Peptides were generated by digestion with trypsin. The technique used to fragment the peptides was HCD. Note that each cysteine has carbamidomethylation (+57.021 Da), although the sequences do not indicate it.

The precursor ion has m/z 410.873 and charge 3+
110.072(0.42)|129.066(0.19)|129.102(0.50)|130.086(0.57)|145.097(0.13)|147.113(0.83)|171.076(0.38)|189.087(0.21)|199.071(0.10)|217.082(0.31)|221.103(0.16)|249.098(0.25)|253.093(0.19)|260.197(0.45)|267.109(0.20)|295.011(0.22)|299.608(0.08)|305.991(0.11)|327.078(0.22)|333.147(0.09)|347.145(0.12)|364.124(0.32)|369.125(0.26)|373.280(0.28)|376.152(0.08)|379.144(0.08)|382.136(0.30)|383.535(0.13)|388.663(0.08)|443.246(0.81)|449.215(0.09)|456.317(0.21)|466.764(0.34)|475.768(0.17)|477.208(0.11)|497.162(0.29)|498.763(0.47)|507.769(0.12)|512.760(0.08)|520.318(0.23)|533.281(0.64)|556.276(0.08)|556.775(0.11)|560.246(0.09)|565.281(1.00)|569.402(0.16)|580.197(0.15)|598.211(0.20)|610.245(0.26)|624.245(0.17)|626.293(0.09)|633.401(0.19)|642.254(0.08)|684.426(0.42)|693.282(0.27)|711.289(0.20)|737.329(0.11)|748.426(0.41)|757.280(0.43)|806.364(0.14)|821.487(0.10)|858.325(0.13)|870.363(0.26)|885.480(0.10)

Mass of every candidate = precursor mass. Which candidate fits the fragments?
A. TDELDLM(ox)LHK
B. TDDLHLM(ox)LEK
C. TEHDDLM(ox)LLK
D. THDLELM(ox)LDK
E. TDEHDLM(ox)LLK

The peptide is TDEHDLM(ox)LLK (E). Matched b and y ions per candidate: 6 for A, 4 for B, 11 for C, 2 for D and 15 for E.

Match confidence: almost certain
Annotated peaks: 110.072 = immonium H, 129.102 = y1-H2O, 130.086 = y1-NH3, 147.113 = y1, 189.087 = a2, 199.071 = b2-H2O, 217.082 = b2, 249.098 = EH-H2O internal, 253.093 = HD internal, 260.197 = y2, 267.109 = EH internal, 299.608 = b5(2+), 347.145 = b6-H2O(2+), 364.124 = DEH-H2O internal, 373.280 = y3, 376.152 = DLM(ox) internal, 382.136 = DEH internal, 443.246 = y7(2+), 456.317 = y4-CH4SO, 475.768 = y8-CH4SO(2+), 477.208 = b8-H2O(2+), 497.162 = DEHD internal, 498.763 = y8-H2O(2+), 507.769 = y8(2+), 520.318 = y4, 533.281 = y9-CH4SO(2+), 556.276 = y9-H2O(2+), 556.775 = y9-H2O(2+) M+1, 565.281 = y9(2+), 569.402 = y5-CH4SO, 580.197 = b5-H2O, 598.211 = b5, 633.401 = y5, 684.426 = y6-CH4SO, 693.282 = b6-H2O, 711.289 = b6, 748.426 = y6, 821.487 = y7-CH4SO, 858.325 = b7, 885.480 = y7